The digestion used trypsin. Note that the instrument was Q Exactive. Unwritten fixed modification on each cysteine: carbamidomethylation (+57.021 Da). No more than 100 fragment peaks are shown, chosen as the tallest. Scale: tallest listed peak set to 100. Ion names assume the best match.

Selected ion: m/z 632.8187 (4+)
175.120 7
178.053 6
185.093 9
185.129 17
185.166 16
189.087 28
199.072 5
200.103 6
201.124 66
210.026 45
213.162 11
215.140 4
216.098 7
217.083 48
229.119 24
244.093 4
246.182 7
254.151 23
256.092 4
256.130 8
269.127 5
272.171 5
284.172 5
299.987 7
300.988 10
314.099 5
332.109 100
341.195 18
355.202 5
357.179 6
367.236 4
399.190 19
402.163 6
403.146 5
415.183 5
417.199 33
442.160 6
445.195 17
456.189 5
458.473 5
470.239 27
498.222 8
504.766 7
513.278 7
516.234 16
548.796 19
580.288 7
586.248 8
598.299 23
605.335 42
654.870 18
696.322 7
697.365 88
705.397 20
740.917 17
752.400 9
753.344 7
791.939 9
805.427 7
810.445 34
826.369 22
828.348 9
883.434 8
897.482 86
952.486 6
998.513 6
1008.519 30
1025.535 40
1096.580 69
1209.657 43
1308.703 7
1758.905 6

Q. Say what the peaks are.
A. 284.172 is y2 +HK | 341.195 is y3 +G | 470.239 is y4 +E | 598.299 is y5 +Q | 200.103 is y5(3+) | 697.365 is y6 +V | 810.445 is y7 +I | 897.482 is y8 +S | 1025.535 is y9 +Q | 513.278 is y9(2+) | 1096.580 is y10 +A | 548.796 is y10(2+) | 1209.657 is y11 +L | 605.335 is y11(2+) | 654.870 is y12(2+) +V | 705.397 is y13(2+) +T | 740.917 is y14(2+) +A | 217.083 is b2 +TN(deam) | 332.109 is b3 +D | 445.195 is b4 +I | 516.234 is b5 +A | 580.288 is y5-18 | 1008.519 is y9-17 | 504.766 is y9-17(2+) | 998.513 is y20-17(2+) | 199.072 is b2-18 | 314.099 is b3-18 | 498.222 is b5-18 | 828.348 is b9-18 | 189.087 is a2 | 417.199 is a4 | 185.129 is IA internal | 185.166 is VL-28 internal | 201.124 is TV internal | 213.162 is VL internal | 216.098 is QS internal | 229.119 is DI internal | 244.093 is AGD internal | 357.179 is VQE internal | 415.183 is N(deam)DIA internal

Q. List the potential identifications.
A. TN(deam)DIAGDGTTTATVLAQSIVQEGHK [95%]